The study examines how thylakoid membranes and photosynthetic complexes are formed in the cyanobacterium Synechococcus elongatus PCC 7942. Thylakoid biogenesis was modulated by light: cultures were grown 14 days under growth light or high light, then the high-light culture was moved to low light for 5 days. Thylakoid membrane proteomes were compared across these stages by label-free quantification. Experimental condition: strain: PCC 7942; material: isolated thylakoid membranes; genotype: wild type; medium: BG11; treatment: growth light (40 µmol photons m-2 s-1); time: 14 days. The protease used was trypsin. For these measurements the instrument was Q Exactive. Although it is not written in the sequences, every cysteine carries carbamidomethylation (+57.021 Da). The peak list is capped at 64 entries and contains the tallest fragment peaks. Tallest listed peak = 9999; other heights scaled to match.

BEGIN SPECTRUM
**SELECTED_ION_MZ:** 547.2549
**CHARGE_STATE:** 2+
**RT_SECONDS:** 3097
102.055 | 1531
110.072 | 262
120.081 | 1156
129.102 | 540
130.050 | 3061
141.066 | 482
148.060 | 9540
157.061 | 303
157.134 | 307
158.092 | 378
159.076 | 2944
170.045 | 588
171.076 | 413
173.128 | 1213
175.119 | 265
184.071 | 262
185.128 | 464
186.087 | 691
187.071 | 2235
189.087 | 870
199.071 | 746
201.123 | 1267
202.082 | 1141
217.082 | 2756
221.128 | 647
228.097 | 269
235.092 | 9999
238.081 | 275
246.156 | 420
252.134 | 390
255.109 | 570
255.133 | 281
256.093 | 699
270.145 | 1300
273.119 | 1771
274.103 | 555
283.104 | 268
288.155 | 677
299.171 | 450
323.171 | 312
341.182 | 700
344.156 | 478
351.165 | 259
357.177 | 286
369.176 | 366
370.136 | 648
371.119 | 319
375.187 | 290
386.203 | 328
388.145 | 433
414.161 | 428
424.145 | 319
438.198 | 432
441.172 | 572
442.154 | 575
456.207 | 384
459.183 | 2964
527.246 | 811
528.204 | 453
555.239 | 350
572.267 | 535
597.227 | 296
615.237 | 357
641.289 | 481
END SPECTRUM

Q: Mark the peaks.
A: 148.060 -> y1, 235.092 -> y2, 187.071 -> b2, 274.103 -> b3, 388.145 -> b4, 459.183 -> b5, 572.267 -> b6, 130.050 -> y1-H2O, 217.082 -> y2-H2O, 256.093 -> b3-H2O, 370.136 -> b4-H2O, 371.119 -> b4-NH3, 441.172 -> b5-H2O, 442.154 -> b5-NH3, 555.239 -> b6-NH3, 641.289 -> b7-H2O, 159.076 -> a2, 157.134 -> int(AL-CO), 158.092 -> int(NA-CO), 173.128 -> int(LS-CO), 184.071 -> int(SN-H2O), 185.128 -> int(AL), 186.087 -> int(NA), 201.123 -> int(LS), 202.082 -> int(SN), 255.109 -> int(ASN-H2O), 270.145 -> int(LSS-H2O), 273.119 -> int(ASN), 288.155 -> int(LSS), 299.171 -> int(NAL), 344.156 -> int(ASNA), 375.187 -> int(SSIS), 386.203 -> int(SNAL), 102.055 -> immonium E

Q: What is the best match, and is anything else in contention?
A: DASNALSSISE
Match probability: 99%

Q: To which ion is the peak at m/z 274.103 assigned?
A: m/z 274.103 is assigned as b3, that is, the first 3 residues (DAS), charge 1+.

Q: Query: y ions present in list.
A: y1 and y2.

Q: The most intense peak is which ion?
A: Ion y2 is the peak at m/z 235.092: the last 2 residues (SE), charge 1+.

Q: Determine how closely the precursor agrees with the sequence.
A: The error is +1.6 ppm, given a calculated m/z of 547.2540.